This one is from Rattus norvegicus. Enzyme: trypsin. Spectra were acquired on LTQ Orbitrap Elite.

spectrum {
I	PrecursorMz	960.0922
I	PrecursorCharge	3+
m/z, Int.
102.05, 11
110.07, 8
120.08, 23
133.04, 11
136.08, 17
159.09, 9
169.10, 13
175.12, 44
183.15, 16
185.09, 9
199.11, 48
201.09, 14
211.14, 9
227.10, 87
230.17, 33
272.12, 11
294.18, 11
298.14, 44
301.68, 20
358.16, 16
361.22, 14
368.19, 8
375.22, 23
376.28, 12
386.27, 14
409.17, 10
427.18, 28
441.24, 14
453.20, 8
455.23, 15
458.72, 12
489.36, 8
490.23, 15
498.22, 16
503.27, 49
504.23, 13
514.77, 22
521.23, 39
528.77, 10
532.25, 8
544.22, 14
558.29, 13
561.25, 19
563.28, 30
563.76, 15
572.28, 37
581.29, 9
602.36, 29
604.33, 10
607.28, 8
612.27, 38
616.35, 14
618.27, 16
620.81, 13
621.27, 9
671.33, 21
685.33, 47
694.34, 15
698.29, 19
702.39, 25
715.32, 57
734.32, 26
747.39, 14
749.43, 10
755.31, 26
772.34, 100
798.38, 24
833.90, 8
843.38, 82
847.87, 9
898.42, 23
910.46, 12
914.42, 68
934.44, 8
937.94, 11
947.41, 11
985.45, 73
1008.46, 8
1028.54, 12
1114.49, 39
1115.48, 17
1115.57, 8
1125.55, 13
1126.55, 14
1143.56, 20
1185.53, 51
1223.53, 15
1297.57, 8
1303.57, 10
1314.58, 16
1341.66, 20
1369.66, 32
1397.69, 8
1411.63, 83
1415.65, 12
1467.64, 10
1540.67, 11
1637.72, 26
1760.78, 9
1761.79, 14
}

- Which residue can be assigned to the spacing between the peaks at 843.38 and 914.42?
  The spacing of 71.04 matches alanine (A), whose residue mass is 71.04.

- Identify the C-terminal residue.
  Arginine (R).

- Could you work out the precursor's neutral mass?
  First m/z − 1.00728, then × 3: 2877.255 Da.

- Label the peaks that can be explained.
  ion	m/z
y(1)	175.12
y(4)	561.25
y(5)	618.27
y(6)	715.32
y(6)^2	358.16
y(7)	772.34
y(8)	843.38
y(9)	914.42
y(10)	985.45
y(11)	1114.49
y(12)	1185.53
y(13)	1314.58
y(14)	1411.63
y(15)	1540.67
y(16)	1637.72
b(1)	386.27
b(5)^2	504.23
b(7)^2	621.27
b(9)	1467.64
b(9)^2	734.32
b(13)^2	947.41
y(4)-NH3	544.22
y(4)-H2O^2	272.12
y(6)-NH3	698.29
y(7)-NH3	755.31
b(3)-H3PO4	602.36
b(3)-H3PO4^2	301.68
b(4)-H3PO4	749.43
b(4)-H3PO4^2	375.22
b(5)-H3PO4^2	455.23
b(6)-H3PO4^2	528.77
b(7)-H3PO4	1143.56
b(7)-H2O	1223.53
b(7)-H3PO4^2	572.28
b(7)-H2O^2	612.27
b(8)-H3PO4^2	620.81
b(9)-H3PO4	1369.66
b(9)-H3PO4^2	685.33
b(11)-H3PO4^2	798.38
b(12)-H3PO4^2	833.90
b(13)-H3PO4^2	898.42
internal SP	185.09
internal PE-CO	199.11
internal EA	201.09
internal PE	227.10
internal PEA	298.14
internal EPEA	427.18
internal PEPE	453.20
internal PEAEA	498.22
immonium E	102.05
immonium F	120.08
immonium C(cam)	133.04
tag ion	230.17

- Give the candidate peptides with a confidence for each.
  [TMT6plex]-RFS[Phospho]FC[Carbamidomethyl]FSPEPEAEAAAGPGPC[Carbamidomethyl]ER, probability 99%

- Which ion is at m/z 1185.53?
  The ion y(12) gives the peak at m/z 1185.53; it corresponds to the last 12 residues (AEAAAGPGPCER), charge 1+.

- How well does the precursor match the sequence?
  m/z (calc) = 960.0891; error = +3.2 ppm.

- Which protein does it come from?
  Sequestosome-1 (Sqstm1, O08623), residues 22 to 44.